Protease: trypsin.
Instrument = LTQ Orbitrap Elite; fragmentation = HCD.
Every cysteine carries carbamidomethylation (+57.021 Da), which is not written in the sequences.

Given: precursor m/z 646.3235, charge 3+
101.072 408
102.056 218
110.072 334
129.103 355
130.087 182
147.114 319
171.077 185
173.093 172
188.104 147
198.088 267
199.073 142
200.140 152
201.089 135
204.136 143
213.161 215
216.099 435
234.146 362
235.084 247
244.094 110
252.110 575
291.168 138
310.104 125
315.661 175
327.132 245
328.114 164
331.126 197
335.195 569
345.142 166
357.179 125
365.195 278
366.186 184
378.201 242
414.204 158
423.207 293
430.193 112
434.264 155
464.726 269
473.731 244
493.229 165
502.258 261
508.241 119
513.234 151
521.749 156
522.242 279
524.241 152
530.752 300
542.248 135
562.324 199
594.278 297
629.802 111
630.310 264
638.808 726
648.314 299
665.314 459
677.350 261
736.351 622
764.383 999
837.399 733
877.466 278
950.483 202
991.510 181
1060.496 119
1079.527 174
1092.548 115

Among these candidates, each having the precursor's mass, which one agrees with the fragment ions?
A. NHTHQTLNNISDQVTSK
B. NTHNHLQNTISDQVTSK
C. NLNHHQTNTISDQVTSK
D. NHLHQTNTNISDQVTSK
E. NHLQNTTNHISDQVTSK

NHLHQTNTNISDQVTSK, listed as D. Match counts for b and y ions: 13 for A, 13 for B, 12 for C, 19 for D and 12 for E.

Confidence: 0.99
What each peak is: 101.072 Q immonium, 110.072 H immonium, 129.103 y1-H2O+, 130.087 y1-NH3+, 147.114 y1+, 188.104 int. TN-CO, 198.088 int. TN-H2O, 216.099 int. TN, 234.146 y2+, 235.084 b2-NH3+, 244.094 int. DQ, 252.110 b2+, 315.661 b5++, 331.126 int. SDQ, 335.195 y3+, 357.179 b6-H2O++, 365.195 b3+, 366.186 b6++, 414.204 b7-H2O++, 423.207 b7++, 430.193 int. NISD, 434.264 y4+, 464.726 b8-H2O++, 473.731 b8++, 502.258 b4+, 521.749 b9-H2O++, 522.242 b9-NH3++, 530.752 b9++, 562.324 y5+, 630.310 b5+, 677.350 y6+, 764.383 y7+, 877.466 y8+, 991.510 y9+, 1060.496 b9+